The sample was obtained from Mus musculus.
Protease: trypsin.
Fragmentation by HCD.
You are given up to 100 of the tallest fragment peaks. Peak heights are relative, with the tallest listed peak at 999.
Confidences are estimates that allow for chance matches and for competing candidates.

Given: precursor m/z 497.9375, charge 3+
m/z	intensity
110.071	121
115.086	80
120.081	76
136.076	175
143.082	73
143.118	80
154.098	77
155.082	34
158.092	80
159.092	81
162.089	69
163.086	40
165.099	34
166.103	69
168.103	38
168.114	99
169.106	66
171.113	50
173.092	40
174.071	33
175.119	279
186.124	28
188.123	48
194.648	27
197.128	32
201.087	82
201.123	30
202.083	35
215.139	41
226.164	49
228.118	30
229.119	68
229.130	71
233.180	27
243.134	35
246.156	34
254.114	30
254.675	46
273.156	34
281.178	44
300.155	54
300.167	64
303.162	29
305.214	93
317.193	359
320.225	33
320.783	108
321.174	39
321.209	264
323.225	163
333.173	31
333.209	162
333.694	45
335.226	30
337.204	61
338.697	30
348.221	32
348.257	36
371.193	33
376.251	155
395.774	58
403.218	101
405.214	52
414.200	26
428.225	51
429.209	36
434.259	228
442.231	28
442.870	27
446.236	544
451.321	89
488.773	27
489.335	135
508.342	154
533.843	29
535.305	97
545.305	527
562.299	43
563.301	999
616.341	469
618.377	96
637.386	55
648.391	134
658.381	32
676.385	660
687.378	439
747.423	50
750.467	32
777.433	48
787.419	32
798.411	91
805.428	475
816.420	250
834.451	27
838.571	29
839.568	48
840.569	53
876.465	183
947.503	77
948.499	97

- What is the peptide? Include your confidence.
  (+304.21)-EEIEAAVEAAR, probability 99%

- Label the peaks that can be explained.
    175.119 y1
  246.156 y2
  317.193 y3
  446.236 y4
  545.305 y5
  273.156 y5++
  616.341 y6
  687.378 y7
  816.420 y8
  434.259 b1
  563.301 b2
  676.385 b3
  805.428 b4
  876.465 b5
  947.503 b6
  158.092 y1-NH3
  229.130 y2-NH3
  300.167 y3-NH3
  428.225 y4-H2O
  429.209 y4-NH3
  798.411 y8-H2O
  658.381 b3-H2O
  787.419 b4-H2O
  535.305 a2
  648.391 a3
  777.433 a4
  115.086 AA-CO internal
  143.082 AA internal
  143.118 AV-CO internal
  171.113 AV internal
  173.092 EA-CO internal
  201.087 EA internal
  201.123 VE-CO internal
  215.139 EI-CO internal
  229.119 VE internal
  243.134 EI internal
  300.155 AVE internal
  371.193 EAAV internal
  305.214 tag ion

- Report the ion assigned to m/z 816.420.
  The annotation at m/z 816.420 is y8, which stands for the last 8 residues (EAAVEAAR), charge 1+.